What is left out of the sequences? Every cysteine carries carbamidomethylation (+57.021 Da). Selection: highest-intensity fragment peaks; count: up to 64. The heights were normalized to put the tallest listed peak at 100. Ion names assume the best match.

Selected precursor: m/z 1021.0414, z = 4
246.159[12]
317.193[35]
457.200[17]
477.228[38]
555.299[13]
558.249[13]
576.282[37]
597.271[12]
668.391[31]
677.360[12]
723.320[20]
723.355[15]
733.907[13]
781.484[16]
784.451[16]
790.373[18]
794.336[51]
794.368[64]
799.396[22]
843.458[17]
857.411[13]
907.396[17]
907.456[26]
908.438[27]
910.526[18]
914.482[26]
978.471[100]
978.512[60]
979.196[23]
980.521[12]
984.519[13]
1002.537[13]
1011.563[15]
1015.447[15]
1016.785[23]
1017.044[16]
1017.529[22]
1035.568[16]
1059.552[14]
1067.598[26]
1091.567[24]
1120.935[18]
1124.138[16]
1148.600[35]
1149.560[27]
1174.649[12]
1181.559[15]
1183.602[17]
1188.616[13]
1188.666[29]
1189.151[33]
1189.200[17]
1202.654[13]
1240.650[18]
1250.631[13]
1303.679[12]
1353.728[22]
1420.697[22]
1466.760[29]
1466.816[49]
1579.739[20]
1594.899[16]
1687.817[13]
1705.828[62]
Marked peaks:
  246.16 y(2)
  317.19 y(3)
  477.23 y(4)
  576.28 y(5)
  723.32 y(6)
  794.37 y(7)
  907.46 y(8)
  978.47 y(9)
  1091.57 y(10)
  1148.60 y(11)
  1420.70 y(14)
  1705.83 y(17)
  978.51 y(38) 4+
  784.45 b(8)
  984.52 b(10)
  1183.60 b(12)
  1240.65 b(13)
  1353.73 b(14)
  1466.82 b(15)
  1594.90 b(16)
  1067.60 b(21) 2+
  1124.14 b(22) 2+
  1188.67 b(23) 2+
  843.46 y(8)-CH4SO
  914.48 y(9)-CH4SO
  1687.82 y(17)-H2O
  1002.54 b(20)-NH3 2+
  1016.79 p-NH3 4+
  457.20 internal-PTSGN
  558.25 internal-PTSGNT
  1017.04 p-NH3 4+ isotope
  1189.15 b(23) 2+ isotope
Suggested sequence: IGVAMLQAAEQAGLIKPDTIILEPTSGNTGIALAM(+15.99)VCAAR - firm, 99%
PTMs: oxidation on M35 | Elemental formula: C176H302N48O56S3 | Calculated mass: 4080.1421 Da | Precursor mass error: -1.4 ppm | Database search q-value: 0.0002 | Neutral mass: 4080.136 Da

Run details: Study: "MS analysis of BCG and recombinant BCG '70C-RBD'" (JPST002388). The sample: organism: Mycobacterium bovis BCG; medium: Sauton medium; extract: SDS-PAGE gel band, in-gel trypsin digest. Digestion enzyme: trypsin. The instrument was TripleTOF 5600.